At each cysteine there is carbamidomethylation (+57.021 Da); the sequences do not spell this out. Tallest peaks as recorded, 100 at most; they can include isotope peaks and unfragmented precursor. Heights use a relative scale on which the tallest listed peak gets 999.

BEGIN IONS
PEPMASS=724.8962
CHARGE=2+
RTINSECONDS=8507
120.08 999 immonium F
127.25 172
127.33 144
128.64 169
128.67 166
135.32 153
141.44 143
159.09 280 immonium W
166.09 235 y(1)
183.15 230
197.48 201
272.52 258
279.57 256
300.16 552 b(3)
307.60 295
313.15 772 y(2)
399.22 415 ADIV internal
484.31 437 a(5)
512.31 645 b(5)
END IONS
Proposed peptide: LADIVLWDPIFF
Probability correct: 75%
Precursor neutral mass: 1447.778 Da

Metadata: Species of origin: Staphylococcus aureus. The enzyme used for digestion was trypsin. Instrument: Orbitrap Fusion Lumos.